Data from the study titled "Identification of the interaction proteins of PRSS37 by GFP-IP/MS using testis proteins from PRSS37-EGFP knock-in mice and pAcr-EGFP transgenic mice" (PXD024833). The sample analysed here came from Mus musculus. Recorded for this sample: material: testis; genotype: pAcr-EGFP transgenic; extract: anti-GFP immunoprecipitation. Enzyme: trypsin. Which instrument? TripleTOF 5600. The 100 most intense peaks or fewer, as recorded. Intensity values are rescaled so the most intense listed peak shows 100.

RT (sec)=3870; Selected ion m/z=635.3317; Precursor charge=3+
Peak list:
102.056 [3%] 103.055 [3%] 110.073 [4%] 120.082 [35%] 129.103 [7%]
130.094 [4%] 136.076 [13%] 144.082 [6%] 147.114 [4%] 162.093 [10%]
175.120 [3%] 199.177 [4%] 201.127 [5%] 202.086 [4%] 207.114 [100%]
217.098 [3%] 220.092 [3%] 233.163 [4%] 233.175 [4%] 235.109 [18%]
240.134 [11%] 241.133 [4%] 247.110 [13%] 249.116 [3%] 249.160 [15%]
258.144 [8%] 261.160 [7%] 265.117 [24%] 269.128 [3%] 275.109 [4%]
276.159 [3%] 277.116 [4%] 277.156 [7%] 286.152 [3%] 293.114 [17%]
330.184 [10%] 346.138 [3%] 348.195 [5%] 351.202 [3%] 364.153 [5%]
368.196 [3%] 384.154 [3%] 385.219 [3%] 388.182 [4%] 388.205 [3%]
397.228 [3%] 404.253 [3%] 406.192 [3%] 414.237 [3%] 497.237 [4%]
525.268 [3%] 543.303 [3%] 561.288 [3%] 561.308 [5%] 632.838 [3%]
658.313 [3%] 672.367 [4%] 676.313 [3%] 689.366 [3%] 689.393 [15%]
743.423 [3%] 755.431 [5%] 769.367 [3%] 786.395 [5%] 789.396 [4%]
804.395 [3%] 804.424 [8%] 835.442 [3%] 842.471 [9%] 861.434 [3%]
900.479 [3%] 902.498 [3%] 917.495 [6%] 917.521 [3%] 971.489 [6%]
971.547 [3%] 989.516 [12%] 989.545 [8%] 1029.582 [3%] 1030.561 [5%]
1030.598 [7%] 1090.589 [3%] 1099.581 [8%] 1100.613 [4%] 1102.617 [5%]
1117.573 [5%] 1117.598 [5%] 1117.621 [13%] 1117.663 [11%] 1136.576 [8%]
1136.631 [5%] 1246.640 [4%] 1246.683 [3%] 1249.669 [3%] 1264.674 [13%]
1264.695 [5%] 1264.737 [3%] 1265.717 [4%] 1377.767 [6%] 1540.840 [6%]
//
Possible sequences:
#1 SFEYLFSLIDREKEK (0.99)
Mods: none | Precursor mass error: +0.3 ppm | Backbone bonds with an ion: 12 of 14 | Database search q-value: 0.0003 | Source protein: Kinesin-like protein KIF15 (Kif15, Q6P9L6) | Organism: Mus musculus | Precursor neutral mass: 1902.973 Da
Fragment assignments: 102.056 E immonium, 120.082 F immonium, 129.103 y1-H2O, 136.076 Y immonium, 147.114 y1, 207.114 a2, 217.098 b2-H2O, 233.163 internal-LF-CO, 235.109 b2, 249.160 internal-YL-CO, 258.144 y2-H2O, 261.160 internal-LF, 265.117 internal-EY-CO, 276.159 y2, 277.156 internal-YL, 286.152 internal-RE, 293.114 internal-EY, 330.184 internal-LFS-H2O, 346.138 b3-H2O, 348.195 internal-LFS, 364.153 b3, 385.219 internal-IDR, 404.253 y3, 632.838 y10++, 672.367 y5-NH3, 689.393 y5, 769.367 b6-H2O, 786.395 y6-H2O, 804.424 y6, 835.442 y13++, 900.479 y7-NH3, 917.495 y7, 1030.598 y8, 1100.613 y9-NH3, 1117.621 y9, 1246.683 y10-H2O, 1264.695 y10, 1377.767 y11, 1540.840 y12